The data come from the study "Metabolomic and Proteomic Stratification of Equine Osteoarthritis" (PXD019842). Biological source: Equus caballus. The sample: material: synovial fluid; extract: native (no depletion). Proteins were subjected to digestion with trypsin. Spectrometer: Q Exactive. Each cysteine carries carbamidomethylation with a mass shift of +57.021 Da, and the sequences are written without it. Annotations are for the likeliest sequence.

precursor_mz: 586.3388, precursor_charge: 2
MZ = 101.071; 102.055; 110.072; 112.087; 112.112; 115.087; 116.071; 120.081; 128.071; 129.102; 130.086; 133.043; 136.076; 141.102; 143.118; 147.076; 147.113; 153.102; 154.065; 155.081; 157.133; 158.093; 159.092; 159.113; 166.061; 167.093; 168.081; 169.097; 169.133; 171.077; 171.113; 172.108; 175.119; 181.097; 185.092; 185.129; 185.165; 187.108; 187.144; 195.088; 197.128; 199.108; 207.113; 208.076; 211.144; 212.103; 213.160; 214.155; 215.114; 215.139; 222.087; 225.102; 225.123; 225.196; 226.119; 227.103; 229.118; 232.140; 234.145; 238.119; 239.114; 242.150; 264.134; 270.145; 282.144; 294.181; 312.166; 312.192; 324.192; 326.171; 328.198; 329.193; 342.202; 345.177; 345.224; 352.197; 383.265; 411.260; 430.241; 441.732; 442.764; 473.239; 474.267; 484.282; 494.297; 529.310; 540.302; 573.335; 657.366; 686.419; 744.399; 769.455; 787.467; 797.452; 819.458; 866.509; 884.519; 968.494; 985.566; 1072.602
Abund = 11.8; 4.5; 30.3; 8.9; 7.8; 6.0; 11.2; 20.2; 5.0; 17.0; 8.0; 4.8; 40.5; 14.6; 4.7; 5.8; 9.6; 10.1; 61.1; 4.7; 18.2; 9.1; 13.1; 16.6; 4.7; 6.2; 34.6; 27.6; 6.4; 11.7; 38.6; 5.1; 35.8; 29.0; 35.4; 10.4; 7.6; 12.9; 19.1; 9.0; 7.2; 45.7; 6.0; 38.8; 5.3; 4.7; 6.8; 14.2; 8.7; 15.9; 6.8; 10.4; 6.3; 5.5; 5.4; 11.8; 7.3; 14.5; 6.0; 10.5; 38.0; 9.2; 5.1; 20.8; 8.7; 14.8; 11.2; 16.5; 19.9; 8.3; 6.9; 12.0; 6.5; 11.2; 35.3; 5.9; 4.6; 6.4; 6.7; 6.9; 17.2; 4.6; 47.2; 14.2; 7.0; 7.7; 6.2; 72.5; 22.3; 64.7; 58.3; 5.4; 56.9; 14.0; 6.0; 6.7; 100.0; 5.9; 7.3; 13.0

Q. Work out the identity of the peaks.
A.
102.055 → imm E
112.087 → imm R-NH3
158.093 → y(1)-NH3
159.113 → a(2)
169.097 → b(2)-H2O
175.119 → y(1)
187.108 → b(2)
215.114 → y(2)-NH3
232.140 → y(2)
270.145 → b(3)-H2O
294.181 → internal-PTL-H2O
312.192 → internal-PTL
324.192 → internal-LVE-H2O
328.198 → y(3)-NH3
342.202 → internal-LVE
345.224 → y(3)
411.260 → internal-PTLV
442.764 → y(8)^2
474.267 → y(4)
484.282 → y(9)-H2O^2
540.302 → internal-PTLVE
573.335 → y(5)
686.419 → y(6)
769.455 → y(7)-H2O
787.467 → y(7)
866.509 → y(8)-H2O
884.519 → y(8)
985.566 → y(9)
1072.602 → y(10)

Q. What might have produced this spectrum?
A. VSTPTLVEIGR
Probability correct: 0.99

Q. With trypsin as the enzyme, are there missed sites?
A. Missed sites: 0.

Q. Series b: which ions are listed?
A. b2.

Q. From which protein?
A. Albumin (ALB, P35747), residues 441 to 451.

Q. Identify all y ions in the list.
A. y1, y2, y3, y4, y5, y6, y7, y8, y9 and y10.